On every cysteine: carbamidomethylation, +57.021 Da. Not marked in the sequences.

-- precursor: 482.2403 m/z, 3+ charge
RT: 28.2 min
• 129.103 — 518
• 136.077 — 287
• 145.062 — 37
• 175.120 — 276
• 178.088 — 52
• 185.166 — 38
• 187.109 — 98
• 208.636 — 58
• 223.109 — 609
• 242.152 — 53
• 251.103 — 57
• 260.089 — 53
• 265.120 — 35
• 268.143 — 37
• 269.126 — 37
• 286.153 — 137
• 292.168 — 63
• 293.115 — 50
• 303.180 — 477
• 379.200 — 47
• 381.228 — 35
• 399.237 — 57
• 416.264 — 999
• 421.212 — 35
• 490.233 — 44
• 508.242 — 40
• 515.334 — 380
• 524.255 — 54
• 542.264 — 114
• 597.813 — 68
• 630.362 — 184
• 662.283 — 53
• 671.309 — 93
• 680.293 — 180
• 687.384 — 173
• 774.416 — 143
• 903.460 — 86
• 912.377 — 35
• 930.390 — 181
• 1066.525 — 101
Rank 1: SYKYESGDVLQR (0.99)
Mods: none | Monoisotopic mass: 1443.6994 Da | Precursor error: -0.2 ppm | Intensity explained: 82% | Backbone bonds with an ion: 10 of 11 | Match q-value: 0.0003 | Taxon: Trichoplusia ni | Cleavage: one end was not made by the enzyme | Residues the ladder does not order: S1-Y2
What each peak is:
• 129.103 — 518 (unknown)
• 136.077 — 287 (imm Y)
• 145.062 — 37 (SG internal)
• 175.120 — 276 (y1)
• 178.088 — 52 (unknown)
• 185.166 — 38 (unknown)
• 187.109 — 98 (unknown)
• 208.636 — 58 (y3^2)
• 223.109 — 609 (a2)
• 242.152 — 53 (LQ internal)
• 251.103 — 57 (b2)
• 260.089 — 53 (SGD internal)
• 265.120 — 35 (YE-28 internal)
• 268.143 — 37 (unknown)
• 269.126 — 37 (unknown)
• 286.153 — 137 (y2-17)
• 292.168 — 63 (YK internal)
• 293.115 — 50 (YE internal)
• 303.180 — 477 (y2)
• 379.200 — 47 (b3)
• 381.228 — 35 (unknown)
• 399.237 — 57 (y3-17)
• 416.264 — 999 (y3)
• 421.212 — 35 (KYE internal)
• 490.233 — 44 (unknown)
• 508.242 — 40 (KYES internal)
• 515.334 — 380 (y4)
• 524.255 — 54 (b4-18)
• 542.264 — 114 (b4)
• 597.813 — 68 (y10^2)
• 630.362 — 184 (y5)
• 662.283 — 53 (unknown)
• 671.309 — 93 (b5)
• 680.293 — 180 (unknown)
• 687.384 — 173 (y6)
• 774.416 — 143 (y7)
• 903.460 — 86 (y8)
• 912.377 — 35 (b8-18)
• 930.390 — 181 (b8)
• 1066.525 — 101 (y9)

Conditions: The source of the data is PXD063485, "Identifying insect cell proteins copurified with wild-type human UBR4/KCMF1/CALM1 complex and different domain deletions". The sample analysed here came from Trichoplusia ni. Recorded for this sample: strain: High Five cells; material: purified recombinant human UBR4/KCMF1/CALM1 complex with copurified insect proteins; extract: HisTrap affinity and size-exclusion purification. The digest was prepared with trypsin. Mass spectrometer: Orbitrap Exploris 480. Fragmentation method: HCD.